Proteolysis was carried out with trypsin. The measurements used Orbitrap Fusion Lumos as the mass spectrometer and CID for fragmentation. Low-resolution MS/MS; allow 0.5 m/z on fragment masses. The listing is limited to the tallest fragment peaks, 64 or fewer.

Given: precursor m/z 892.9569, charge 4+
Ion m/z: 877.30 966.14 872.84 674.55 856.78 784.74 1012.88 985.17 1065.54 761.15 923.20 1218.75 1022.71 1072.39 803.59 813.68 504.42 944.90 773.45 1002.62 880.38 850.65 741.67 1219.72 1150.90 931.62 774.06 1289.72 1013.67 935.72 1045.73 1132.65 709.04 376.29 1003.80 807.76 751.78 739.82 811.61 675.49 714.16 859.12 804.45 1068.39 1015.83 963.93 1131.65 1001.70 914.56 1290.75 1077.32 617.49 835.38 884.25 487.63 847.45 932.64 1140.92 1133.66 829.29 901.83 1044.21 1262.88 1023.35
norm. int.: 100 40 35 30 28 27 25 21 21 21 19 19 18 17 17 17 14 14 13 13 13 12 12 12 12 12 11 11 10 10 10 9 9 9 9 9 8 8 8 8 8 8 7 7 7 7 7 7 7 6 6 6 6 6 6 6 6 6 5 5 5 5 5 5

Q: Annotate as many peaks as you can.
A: y1+ +K(+229.16) at 376.29, y2+ +Q at 504.42, y3+ +L at 617.49, y4+ +G at 674.55, y5+ +E at 803.59, y6+ +Q at 931.62, y7+ +A at 1002.62, y9+ +SE at 1218.75, y10+ +A at 1289.72, y11++ +H at 714.16, y15++ at 963.93, y16++ +P at 1012.88, y17++ +E at 1077.32, y18++ +M(+15.99) at 1150.90, y20++ +SH at 1262.88, b6+ at 811.61, b8+ +YA at 1045.73, b9+ +S at 1132.65, b11++ +HM(+15.99) at 709.04, b12++ +E at 773.45, b15++ +PQV at 935.72, b16++ +C(+57.02) at 1015.83, b17++ +L at 1072.39, b18++ +H at 1140.92, b19+++ +A at 784.74, b21+++ +SE at 856.78, b22+++ +A at 880.38, b23+++ +Q at 923.20, b24+++ +E at 966.14, b25+++ +G at 985.17, b26+++ +L at 1022.71, b27+++ +Q at 1065.54, b14-H2O++ at 877.30, y4+ M+1 at 675.49, y5+ M+1 at 804.45, y6+ M+1 at 932.64, y7+ M+1 at 1003.80, b9+ M+1 at 1133.66, y10+ M+1 at 1290.75

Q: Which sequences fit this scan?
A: (+229.16)-SVGPLQYASHM(+15.99)EPQVC(+57.02)LHASEAQEGLQK(+229.16) - very high

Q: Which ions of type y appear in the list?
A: y1, y2, y3, y4, y5, y6, y7, y9, y10, y11, y15, y16, y17, y18 and y20.

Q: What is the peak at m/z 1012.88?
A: mz=1012.88; ion=y16++; description=the last 16 residues (PQVCLHASEAQEGLQK), charge 2+

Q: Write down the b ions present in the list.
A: b6, b8, b9, b11, b12, b15, b16, b17, b18, b19, b21, b22, b23, b24, b25, b26 and b27.

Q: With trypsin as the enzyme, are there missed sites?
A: No missed sites.